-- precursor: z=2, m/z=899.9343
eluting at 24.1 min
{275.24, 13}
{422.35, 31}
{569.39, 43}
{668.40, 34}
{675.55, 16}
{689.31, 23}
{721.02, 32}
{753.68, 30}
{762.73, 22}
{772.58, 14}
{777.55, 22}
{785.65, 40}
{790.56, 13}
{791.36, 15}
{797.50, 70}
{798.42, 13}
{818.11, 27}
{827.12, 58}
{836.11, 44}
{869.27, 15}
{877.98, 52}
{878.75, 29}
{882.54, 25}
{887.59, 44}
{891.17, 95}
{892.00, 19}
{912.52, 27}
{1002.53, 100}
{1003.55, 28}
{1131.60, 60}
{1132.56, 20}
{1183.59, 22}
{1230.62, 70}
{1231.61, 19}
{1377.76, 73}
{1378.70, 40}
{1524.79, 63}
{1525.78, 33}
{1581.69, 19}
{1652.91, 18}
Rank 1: TKEQERDDEVFFGAK
Posterior probability: 0.98
PTMs: none
Formula: C78H119N21O28
Theoretical neutral mass: 1797.8533 Da
Intensity explained: 80%
Bond coverage: 12 of 14
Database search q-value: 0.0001
Order not fixed by the main ion series: T1-K2, Q4-E5
Ion assignments:
| m/z | ion |
|---|---|
| 275.24 | y_3 |
| 422.35 | y_4 |
| 569.39 | y_5 |
| 668.40 | y_6 |
| 689.31 | b_11(2+) |
| 721.02 | y_12(2+) |
| 772.58 | b_6 |
| 785.65 | y_13(2+) |
| 791.36 | b_13(2+) |
| 797.50 | y_7 |
| 798.42 | y_7 iso1 |
| 818.11 | b_14-H2O(2+) |
| 827.12 | b_14(2+) |
| 887.59 | b_7 |
| 891.17 | p-H2O(2+) |
| 912.52 | y_8 |
| 1002.53 | b_8 |
| 1003.55 | b_8 iso1 |
| 1131.60 | b_9 |
| 1132.56 | b_9 iso1 |
| 1183.59 | y_10 |
| 1230.62 | b_10 |
| 1231.61 | b_10 iso1 |
| 1377.76 | b_11 |
| 1378.70 | b_11 iso1 |
| 1524.79 | b_12 |
| 1525.78 | b_12 iso1 |
| 1581.69 | b_13 |
| 1652.91 | b_14 |

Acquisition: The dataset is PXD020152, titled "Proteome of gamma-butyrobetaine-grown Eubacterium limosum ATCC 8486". Organism of origin: Eubacterium limosum. Enzymatic digestion was performed using trypsin. The mass spectrometer was Orbitrap Fusion. Fragments were measured at unit resolution, so match them within 0.5 m/z.